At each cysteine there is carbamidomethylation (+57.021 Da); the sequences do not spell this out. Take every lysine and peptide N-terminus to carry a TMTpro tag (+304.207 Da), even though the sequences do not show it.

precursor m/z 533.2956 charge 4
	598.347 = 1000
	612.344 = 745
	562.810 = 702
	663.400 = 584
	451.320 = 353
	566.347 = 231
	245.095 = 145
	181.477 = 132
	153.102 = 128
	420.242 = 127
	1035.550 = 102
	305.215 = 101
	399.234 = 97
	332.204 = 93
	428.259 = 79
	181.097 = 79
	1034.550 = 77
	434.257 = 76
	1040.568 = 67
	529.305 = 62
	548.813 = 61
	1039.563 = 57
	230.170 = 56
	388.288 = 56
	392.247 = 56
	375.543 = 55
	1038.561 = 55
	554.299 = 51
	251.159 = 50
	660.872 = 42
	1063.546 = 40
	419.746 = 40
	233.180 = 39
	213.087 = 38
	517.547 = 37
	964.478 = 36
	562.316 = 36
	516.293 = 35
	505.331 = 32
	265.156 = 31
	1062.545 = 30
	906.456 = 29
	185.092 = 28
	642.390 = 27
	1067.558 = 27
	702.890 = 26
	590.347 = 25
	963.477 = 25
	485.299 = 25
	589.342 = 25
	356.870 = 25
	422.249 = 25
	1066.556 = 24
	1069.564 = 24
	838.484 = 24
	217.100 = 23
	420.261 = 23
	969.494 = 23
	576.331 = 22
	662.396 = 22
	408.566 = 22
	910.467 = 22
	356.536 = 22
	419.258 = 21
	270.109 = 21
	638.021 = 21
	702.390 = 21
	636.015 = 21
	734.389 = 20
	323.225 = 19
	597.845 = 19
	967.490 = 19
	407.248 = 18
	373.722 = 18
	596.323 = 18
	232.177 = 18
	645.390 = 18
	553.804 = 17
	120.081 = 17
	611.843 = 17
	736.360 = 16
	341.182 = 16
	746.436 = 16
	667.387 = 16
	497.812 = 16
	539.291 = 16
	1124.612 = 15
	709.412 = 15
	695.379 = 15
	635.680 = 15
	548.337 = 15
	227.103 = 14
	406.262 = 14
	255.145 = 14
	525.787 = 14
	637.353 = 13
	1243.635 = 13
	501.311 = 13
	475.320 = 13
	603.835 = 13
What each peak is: internal PD-28 = 185.092 | internal PD = 213.087 | internal PM(+15.99)-28 = 217.100 | internal PM(+15.99) = 245.095 | b2^2+ = 265.156 | internal PDG = 270.109 | intact tag = 305.215 | y3^2+ = 332.204 | b7^3+ = 356.536 | b7^3+ M+1 = 356.870 | b8^3+ = 375.543 | b1 = 392.247 | b9^3+ = 408.566 | b5-18^2+ = 419.258 | b5-17^2+ = 419.746 | b5^2+ = 428.259 | y1 = 451.320 | a2 = 501.311 | b7-17^2+ = 525.787 | b2 = 529.305 | y2-18 = 548.337 | b8-18^2+ = 553.804 | b8-17^2+ = 554.299 | b8^2+ = 562.810 | y2 = 566.347 | b9-17^2+ = 603.835 | b9^2+ = 612.344 | b3 = 642.390 | y3-18 = 645.390 | b10^2+ = 660.872 | y3 = 663.400 | b11^2+ = 734.389 | y4-64 = 746.436 | b5-17 = 838.484 | b8 = 1124.612
Putative IDs:
- SHLGRPDGVPM(+15.99)PDK | 98%
Molecular formula: C80[13C]14H154N22[15N]4O27S; Theoretical neutral mass: 2129.1549 Da; Error: -0.7 ppm; Bond coverage: 11 of 13; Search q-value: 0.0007; Precursor neutral mass: 2129.153 Da; Termini: one end was not made by the enzyme; Order taken from the database: G4-R5, P6-D7

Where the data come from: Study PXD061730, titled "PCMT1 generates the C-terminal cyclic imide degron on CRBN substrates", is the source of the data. The study covers Homo sapiens and Mus musculus. Sample details: run type: fraction series; material: hippocampus; tmt channels: wild type and Crbn knockout mice (4 each); fraction: 10. Proteolysis: trypsin. Acquired on Orbitrap Eclipse with HCD.